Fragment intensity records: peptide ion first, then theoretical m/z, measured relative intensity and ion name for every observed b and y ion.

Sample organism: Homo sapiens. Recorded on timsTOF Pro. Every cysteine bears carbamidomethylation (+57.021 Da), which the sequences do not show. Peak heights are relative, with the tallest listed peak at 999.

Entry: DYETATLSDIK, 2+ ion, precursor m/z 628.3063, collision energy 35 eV
260.1969 242 y2
279.0975 266 b2
375.2238 142 y3
408.1401 180 b3
462.2558 380 y4
509.1878 153 b4
575.3399 128 y5
580.2249 64 b5
676.3876 863 y6
681.2726 119 b6
747.4247 620 y7
848.4724 999 y8
881.3887 46 b8
977.5150 331 y9
1140.5782 37 y10

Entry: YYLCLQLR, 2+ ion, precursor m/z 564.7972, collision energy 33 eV
288.2030 559 y2
327.1339 573 b2
416.2616 500 y3
440.2180 326 b3
529.3456 273 y4
689.3763 999 y5
802.4604 766 y6
965.5237 606 y7

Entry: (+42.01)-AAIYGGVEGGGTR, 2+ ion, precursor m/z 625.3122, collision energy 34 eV
276.1666 170 y2
298.1761 131 b3
390.2096 164 y4
447.2310 200 y5
461.2395 107 b4
518.2609 136 b5
575.2824 131 b6
576.2736 235 y6
675.3420 168 y7
732.3635 367 y8
789.3849 999 y9
952.4483 735 y10
1065.5323 32 y11